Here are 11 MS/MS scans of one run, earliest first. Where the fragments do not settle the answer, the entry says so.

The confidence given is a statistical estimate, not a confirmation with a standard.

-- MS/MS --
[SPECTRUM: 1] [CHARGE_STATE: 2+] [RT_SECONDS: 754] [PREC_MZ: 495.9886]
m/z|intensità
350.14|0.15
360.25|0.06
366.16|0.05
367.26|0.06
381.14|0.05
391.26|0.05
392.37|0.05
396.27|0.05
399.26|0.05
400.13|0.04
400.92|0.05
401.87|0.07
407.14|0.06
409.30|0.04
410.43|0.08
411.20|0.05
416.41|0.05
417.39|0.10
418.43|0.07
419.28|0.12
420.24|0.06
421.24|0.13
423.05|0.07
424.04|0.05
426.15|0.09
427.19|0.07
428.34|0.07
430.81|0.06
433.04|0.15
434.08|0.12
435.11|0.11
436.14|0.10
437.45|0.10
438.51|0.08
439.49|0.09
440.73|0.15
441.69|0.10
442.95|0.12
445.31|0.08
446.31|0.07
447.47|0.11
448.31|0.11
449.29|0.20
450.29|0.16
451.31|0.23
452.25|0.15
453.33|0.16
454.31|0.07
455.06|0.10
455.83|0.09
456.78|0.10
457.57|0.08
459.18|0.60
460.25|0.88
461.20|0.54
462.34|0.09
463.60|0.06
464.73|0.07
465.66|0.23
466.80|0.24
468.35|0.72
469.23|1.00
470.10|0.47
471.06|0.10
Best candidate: none found

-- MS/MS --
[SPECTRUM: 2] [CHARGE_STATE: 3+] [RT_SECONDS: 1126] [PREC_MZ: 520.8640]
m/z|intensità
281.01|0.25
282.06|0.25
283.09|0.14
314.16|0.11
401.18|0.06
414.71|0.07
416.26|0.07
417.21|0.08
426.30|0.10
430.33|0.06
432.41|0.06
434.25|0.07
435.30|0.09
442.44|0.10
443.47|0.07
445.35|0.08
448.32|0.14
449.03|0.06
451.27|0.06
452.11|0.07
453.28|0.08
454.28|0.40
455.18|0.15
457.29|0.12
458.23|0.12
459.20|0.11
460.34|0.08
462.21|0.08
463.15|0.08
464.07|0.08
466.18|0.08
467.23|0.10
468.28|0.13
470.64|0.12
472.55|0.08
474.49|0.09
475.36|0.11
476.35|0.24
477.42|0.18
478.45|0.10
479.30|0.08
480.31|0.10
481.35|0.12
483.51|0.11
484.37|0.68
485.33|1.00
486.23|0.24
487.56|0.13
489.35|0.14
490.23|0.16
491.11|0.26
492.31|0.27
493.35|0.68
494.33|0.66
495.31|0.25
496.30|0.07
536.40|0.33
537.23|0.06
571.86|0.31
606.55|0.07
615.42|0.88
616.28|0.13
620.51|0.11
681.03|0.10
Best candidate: EAMSAY(ph)NSHEEGR (0.65)
Fragment assignments:
414.71: y7²⁺
571.86: y9²⁺
615.42: y10²⁺
681.03: y11²⁺
454.28: y11³⁺
401.18: b4-H2O
314.16: b3-H2O or y5²⁺
490.23: y4 or b5
536.40: y8²⁺ or b9²⁺

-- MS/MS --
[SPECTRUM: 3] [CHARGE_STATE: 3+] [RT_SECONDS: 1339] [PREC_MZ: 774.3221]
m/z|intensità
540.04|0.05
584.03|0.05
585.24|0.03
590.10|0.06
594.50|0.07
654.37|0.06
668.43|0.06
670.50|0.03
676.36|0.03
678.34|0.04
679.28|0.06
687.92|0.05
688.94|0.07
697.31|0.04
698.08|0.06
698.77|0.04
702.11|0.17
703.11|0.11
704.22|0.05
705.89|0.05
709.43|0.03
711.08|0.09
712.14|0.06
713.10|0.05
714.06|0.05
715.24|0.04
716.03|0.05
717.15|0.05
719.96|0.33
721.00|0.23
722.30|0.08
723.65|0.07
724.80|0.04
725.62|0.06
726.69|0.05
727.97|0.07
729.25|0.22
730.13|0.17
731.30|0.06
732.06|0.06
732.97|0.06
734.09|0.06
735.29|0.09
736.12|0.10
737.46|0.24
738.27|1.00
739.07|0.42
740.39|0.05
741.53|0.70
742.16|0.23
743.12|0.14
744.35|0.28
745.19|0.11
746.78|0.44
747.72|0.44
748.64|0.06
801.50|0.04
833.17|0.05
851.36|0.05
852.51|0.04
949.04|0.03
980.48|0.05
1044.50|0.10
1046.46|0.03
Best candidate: unidentified

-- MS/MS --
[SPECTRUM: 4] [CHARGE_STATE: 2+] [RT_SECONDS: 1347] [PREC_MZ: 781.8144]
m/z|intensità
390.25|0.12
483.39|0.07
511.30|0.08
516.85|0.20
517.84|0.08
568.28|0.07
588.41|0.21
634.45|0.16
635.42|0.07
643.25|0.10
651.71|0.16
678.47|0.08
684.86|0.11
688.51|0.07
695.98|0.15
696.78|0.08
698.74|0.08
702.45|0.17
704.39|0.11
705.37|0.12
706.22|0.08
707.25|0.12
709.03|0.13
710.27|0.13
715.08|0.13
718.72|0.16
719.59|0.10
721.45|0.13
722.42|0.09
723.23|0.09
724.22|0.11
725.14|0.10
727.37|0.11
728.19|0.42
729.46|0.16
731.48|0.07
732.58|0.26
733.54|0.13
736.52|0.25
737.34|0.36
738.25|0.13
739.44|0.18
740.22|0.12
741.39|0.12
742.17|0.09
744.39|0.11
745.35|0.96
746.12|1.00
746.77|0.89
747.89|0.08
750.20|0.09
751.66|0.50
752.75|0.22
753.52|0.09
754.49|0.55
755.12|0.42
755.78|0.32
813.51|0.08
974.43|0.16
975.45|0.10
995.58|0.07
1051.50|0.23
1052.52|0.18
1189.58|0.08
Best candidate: MQNHGYENPTY(ph)K with an M+1 precursor (0.20) / ETETS(ph)NSESKQDK (0.20) / ET(ph)ETSNSESKQDK (0.15) / ETET(ph)SNSESKQDK (0.10)
Fragment assignments (best match):
390.25: y2
588.41: y4
702.45: y5
1051.50: y8
511.30: b4
568.28: b5
731.48: b6
974.43: b8
813.51: y6-H2O
483.39: a4
975.45: b8 iso1
1052.52: y8 iso1

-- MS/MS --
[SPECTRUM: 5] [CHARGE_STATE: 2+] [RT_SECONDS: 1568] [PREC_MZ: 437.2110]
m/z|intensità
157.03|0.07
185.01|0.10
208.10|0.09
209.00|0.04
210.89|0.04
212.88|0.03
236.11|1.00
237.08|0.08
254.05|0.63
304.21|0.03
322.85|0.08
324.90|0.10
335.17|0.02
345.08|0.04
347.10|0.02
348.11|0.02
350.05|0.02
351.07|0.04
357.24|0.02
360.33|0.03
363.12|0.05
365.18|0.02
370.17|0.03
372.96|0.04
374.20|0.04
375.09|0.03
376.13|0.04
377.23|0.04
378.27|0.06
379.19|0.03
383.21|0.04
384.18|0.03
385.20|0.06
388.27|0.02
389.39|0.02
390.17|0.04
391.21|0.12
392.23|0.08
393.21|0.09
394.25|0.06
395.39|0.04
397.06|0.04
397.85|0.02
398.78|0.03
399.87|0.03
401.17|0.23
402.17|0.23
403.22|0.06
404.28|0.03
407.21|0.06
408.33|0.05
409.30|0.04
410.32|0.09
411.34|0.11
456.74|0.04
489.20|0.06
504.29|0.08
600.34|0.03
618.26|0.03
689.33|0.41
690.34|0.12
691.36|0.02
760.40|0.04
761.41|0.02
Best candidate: LAAEVY(ph)K (0.70)
Fragment assignments:
390.17: y2
489.20: y3
618.26: y4
689.33: y5
760.40: y6
185.01: b2
385.20: b4
157.03: a2
690.34: y5 iso1
761.41: y6 iso1

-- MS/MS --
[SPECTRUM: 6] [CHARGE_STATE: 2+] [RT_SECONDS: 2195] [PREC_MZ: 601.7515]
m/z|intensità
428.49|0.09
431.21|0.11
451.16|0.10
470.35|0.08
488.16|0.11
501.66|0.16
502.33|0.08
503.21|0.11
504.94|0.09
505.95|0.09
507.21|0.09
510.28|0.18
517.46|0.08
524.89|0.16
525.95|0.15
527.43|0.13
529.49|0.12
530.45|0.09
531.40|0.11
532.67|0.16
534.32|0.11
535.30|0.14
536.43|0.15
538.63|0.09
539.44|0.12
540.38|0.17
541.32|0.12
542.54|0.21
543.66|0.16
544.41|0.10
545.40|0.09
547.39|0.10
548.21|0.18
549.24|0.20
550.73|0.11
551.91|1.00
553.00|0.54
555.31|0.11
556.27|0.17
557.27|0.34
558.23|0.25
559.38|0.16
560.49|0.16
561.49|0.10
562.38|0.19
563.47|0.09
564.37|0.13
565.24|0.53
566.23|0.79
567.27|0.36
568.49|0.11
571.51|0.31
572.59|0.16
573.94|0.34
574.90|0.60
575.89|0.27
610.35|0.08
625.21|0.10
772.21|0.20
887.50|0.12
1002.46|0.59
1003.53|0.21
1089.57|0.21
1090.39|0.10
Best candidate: LSDDFDS(ph)PVK (0.80)
Fragment assignments:
510.28: y4
625.21: y5
772.21: y6
887.50: y7
1002.46: y8
1089.57: y9
431.21: b4
527.43: y5-H3PO4
1003.53: y8 iso1
1090.39: y9 iso1

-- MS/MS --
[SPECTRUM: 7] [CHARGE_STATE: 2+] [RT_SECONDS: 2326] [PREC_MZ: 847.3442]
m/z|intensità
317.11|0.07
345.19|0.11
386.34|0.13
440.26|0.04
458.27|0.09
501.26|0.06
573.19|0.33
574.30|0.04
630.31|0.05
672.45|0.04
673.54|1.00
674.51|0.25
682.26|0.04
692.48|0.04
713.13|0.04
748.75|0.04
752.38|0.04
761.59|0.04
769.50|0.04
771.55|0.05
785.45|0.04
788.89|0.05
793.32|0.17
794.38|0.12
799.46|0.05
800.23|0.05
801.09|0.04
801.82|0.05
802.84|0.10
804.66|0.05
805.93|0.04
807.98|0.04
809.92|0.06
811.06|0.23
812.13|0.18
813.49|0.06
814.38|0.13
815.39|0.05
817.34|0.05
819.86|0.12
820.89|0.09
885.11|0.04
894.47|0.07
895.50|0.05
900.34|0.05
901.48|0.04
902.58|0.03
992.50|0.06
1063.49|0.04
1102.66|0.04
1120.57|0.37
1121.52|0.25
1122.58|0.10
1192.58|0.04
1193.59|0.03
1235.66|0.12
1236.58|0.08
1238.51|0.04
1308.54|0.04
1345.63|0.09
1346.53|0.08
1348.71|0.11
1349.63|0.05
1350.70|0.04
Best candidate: none found

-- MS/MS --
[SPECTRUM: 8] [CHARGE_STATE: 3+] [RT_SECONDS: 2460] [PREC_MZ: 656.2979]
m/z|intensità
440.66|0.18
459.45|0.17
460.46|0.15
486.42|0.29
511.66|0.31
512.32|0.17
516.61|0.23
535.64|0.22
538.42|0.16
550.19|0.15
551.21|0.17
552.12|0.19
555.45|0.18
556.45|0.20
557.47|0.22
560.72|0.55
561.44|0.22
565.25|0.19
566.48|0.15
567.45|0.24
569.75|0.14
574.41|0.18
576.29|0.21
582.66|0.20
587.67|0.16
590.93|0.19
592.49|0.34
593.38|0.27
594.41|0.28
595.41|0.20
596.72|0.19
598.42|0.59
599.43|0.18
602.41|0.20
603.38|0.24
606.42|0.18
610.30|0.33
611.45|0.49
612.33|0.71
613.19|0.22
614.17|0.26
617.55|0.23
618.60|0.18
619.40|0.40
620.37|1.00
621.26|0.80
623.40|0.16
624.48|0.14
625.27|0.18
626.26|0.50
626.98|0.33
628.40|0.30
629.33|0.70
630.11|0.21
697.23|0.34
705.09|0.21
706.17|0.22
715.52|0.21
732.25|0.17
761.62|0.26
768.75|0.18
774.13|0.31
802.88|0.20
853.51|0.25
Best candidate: unknown

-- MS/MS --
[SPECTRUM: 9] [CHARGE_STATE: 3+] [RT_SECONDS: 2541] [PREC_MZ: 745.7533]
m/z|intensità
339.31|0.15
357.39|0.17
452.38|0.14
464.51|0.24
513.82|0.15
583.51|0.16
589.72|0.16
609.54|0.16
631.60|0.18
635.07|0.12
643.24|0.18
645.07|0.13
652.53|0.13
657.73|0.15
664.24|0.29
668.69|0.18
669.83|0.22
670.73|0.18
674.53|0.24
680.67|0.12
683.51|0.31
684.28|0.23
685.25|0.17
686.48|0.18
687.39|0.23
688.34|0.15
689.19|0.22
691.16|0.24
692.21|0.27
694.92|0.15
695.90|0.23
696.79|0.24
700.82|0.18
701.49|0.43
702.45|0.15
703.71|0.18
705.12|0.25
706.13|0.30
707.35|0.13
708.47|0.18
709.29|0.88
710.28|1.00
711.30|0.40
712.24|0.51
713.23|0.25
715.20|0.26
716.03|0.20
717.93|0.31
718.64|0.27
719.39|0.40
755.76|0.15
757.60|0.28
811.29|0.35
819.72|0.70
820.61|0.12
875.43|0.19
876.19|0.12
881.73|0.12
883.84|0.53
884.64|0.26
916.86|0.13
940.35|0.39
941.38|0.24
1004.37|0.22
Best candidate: no confident match

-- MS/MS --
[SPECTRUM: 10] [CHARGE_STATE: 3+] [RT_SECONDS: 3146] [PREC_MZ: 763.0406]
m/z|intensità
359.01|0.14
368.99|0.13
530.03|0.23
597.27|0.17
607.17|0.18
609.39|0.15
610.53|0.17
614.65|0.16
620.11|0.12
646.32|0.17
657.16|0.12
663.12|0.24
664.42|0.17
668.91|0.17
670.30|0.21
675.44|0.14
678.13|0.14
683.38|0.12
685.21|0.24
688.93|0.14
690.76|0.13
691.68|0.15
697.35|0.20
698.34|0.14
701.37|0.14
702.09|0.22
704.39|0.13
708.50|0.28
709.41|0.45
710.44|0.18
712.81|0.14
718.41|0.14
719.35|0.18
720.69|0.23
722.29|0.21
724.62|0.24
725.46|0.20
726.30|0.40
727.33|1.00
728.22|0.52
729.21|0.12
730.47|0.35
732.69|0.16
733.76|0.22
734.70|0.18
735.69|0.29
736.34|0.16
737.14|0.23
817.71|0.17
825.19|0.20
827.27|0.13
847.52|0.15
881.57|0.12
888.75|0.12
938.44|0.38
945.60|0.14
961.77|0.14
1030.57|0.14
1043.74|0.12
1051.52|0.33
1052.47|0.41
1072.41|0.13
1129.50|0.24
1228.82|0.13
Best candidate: unknown

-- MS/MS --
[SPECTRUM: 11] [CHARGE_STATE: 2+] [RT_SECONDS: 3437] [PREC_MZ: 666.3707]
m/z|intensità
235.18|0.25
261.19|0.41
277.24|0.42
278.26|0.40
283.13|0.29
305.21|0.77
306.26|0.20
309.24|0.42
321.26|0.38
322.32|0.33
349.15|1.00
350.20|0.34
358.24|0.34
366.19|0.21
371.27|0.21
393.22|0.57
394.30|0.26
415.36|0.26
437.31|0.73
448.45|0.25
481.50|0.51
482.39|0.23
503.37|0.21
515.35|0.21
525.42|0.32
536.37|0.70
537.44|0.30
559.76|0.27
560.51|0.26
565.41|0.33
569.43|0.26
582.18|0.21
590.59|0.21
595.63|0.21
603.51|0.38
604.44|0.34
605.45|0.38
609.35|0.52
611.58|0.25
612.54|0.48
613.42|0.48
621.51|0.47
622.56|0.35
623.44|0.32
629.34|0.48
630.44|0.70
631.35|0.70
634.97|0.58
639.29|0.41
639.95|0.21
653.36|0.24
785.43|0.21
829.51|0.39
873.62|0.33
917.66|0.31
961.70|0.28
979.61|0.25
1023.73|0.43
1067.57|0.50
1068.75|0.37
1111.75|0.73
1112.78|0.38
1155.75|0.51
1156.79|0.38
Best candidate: unassigned

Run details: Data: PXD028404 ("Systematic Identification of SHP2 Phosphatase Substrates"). In terms of species, the sample is from Homo sapiens. Sample conditions: strain: HEK293 SHP2 knockout; material: cells; genotype: SHP2 C459S/D425A substrate-trapping mutant; treatment: EGF; extract: global, PT66 phosphotyrosine antibody and PolyMAC enrichment. Digestion of the proteins employed trypsin. The instrument in this experiment was LTQ Orbitrap Velos; ions were fragmented by CID. Fragment masses are of low resolution, good to about 0.5 m/z.